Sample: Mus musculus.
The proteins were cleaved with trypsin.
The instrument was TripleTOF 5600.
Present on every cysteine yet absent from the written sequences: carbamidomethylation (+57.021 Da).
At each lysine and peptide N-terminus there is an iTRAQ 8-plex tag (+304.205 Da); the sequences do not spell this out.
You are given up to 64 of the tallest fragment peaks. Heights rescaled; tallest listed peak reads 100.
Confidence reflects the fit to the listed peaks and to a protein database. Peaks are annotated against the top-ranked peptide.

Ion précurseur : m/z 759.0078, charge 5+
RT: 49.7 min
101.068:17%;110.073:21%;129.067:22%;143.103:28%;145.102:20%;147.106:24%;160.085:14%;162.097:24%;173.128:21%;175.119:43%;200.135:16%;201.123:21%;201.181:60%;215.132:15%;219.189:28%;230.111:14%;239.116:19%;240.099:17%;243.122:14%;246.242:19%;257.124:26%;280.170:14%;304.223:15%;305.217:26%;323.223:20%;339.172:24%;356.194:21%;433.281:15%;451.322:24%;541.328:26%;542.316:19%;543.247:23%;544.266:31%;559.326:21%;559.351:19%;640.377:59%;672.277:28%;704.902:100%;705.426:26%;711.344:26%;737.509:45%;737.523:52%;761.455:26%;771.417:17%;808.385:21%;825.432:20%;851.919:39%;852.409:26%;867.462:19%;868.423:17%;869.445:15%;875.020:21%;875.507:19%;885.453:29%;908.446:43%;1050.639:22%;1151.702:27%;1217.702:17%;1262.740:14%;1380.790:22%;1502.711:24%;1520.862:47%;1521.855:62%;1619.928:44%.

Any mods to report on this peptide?
No, nothing to report.

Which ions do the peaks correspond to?
175.119: y1
559.326: y4
280.170: y4²⁺
771.417: y6
885.453: y7
544.266: y9²⁺
1502.711: y13
808.385: y14²⁺
851.919: y15²⁺
908.446: y16²⁺
737.509: b1
1050.639: b4
1151.702: b5
640.377: b6²⁺
704.902: b7²⁺
1521.855: b8
761.455: b8²⁺
875.020: b10²⁺
541.328: y4-H2O
868.423: y7-NH3
1262.740: b6-NH3
173.128: int. LS-CO
201.123: int. LS
257.124: int. QQ
356.194: int. VQQ

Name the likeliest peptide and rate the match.
KPSETQELVQQVLSLATQDSDNPDLRDR
Confidence: near certain, 99%